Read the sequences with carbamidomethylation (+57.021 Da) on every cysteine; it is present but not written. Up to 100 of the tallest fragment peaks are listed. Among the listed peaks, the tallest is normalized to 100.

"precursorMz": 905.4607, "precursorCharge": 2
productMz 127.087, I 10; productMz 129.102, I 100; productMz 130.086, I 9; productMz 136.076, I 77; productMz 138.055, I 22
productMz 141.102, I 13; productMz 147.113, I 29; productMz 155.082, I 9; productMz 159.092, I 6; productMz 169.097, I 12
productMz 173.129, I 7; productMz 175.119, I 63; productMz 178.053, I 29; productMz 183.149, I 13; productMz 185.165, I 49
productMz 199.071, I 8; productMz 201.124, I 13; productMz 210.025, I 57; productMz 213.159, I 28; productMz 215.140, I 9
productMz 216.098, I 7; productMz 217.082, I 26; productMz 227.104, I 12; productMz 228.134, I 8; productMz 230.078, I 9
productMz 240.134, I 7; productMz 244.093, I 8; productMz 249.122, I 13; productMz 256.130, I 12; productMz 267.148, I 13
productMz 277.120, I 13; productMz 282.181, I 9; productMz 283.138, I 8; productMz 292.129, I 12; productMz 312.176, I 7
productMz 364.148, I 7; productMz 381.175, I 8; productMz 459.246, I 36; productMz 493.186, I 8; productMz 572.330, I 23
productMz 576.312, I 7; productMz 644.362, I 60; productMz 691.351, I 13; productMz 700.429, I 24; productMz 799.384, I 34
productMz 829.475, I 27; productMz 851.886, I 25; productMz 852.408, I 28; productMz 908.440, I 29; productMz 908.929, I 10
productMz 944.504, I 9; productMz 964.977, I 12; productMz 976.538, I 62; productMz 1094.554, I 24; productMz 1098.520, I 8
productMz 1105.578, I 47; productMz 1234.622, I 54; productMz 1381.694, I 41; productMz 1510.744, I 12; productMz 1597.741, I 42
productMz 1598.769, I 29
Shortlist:
1. VLSEFEEFEKLFHR	0.99
Modifications: none
Chemical formula: C85H124N20O24
Mass error: -1.6 ppm
Backbone bonds with an ion: 12 of 13
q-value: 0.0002
Protein's organism: Dreissena polymorpha
Neutral mass: 1808.907 Da
Order not shown by the fragments: V1-L2
Fragment assignments: 175.119 [y1], 312.176 [y2], 459.246 [y3], 572.330 [y4], 700.429 [y5], 829.475 [y6], 976.538 [y7], 1105.578 [y8], 1234.622 [y9], 1381.694 [y10], 691.351 [y10²⁺], 1510.744 [y11], 1597.741 [y12], 799.384 [y12²⁺], 213.159 [b2], 576.312 [b5], 282.181 [b3-H2O], 185.165 [a2], 173.129 [int(LS-CO)], 199.071 [int(SE-H2O)], 201.124 [int(LS)], 217.082 [int(SE)], 249.122 [int(EF-CO)], 277.120 [int(EF)], 364.148 [int(SEF)]

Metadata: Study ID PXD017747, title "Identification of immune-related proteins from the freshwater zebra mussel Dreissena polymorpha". Sampled organism(s): Dreissena polymorpha. Digestion enzyme: trypsin. Instrument used: Q Exactive HF.